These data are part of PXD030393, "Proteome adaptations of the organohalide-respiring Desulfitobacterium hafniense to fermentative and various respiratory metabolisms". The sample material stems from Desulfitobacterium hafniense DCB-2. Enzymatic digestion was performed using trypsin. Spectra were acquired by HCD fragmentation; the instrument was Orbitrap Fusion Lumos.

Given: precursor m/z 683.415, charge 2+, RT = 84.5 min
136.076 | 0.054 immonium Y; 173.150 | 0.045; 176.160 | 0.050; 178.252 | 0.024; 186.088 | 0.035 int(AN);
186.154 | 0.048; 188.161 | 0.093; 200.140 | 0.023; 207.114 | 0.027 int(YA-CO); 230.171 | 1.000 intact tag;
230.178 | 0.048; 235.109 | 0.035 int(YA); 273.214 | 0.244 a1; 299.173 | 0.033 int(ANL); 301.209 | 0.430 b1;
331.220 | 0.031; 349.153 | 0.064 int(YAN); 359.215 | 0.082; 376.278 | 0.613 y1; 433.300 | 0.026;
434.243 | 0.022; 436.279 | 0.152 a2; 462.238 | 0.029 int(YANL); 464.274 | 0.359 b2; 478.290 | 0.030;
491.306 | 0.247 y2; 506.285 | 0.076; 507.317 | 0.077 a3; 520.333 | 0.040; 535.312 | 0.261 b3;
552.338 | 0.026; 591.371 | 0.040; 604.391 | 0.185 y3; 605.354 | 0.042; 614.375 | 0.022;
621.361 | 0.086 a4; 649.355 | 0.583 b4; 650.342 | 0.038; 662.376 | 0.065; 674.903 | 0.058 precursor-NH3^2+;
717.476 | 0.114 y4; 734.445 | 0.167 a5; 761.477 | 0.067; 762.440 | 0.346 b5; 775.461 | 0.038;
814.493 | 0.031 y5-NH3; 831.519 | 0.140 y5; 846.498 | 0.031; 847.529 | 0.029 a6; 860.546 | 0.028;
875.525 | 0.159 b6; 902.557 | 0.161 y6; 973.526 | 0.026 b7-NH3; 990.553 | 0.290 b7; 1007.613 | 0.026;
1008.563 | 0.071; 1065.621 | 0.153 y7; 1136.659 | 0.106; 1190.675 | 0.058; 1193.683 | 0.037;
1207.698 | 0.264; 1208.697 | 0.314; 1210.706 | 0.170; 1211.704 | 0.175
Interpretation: [+229.1629]-AYANLIDK[+229.1629]
Estimated confidence: high, 99%
Close rivals: none
PTMs: a TMT 6/10/11-plex tag on the N-terminus and a TMT 6/10/11-plex tag on K8; Monoisotopic mass: 1364.8069 Da; Intensity explained: 73%; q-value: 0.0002; From protein: Uncharacterized protein (Dhaf_0992, B8FYG5); Taxon: Desulfitobacterium hafniense; Precursor neutral mass: 1364.815 Da; Residues the ladder does not order: none